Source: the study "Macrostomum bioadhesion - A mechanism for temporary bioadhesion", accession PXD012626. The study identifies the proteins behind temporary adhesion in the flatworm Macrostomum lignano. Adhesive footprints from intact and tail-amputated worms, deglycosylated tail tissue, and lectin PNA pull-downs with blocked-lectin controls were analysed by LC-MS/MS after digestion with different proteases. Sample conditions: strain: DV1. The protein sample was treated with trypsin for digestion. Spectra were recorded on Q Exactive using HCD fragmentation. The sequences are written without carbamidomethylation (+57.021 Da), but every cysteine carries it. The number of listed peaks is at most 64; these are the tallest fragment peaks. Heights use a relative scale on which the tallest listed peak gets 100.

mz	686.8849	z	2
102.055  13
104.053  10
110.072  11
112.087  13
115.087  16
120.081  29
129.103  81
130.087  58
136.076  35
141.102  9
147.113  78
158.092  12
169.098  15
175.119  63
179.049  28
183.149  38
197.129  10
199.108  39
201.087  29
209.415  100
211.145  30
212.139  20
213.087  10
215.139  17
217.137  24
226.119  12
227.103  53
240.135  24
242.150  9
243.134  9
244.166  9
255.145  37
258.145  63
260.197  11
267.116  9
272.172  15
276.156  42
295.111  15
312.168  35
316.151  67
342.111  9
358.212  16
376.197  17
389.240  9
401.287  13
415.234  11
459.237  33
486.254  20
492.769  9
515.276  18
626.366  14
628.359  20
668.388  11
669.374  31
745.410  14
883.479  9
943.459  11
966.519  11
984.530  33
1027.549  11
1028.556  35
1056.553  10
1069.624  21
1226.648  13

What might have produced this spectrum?
MLNRIPASTIEK
P(correct): 99%

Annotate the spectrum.
y1 = 147.113, y2 = 276.156, y3 = 389.240, y7 = 745.410, b4 = 515.276, b5 = 628.359, b8 = 883.479, b9 = 984.530, b9++ = 492.769, b11 = 1226.648, y1-H2O = 129.103, y1-NH3 = 130.087, y2-H2O = 258.145, b9-H2O = 966.519, a2 = 217.137, immonium E = 102.055, immonium M = 104.053, immonium R-NH3 = 112.087

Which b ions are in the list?
b4, b5, b8, b9 and b11.

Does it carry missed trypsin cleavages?
Missed cleavages: 1; C-terminal to R4.

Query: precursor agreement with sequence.
From the calculated m/z, 686.8845, an error of +0.6 ppm follows.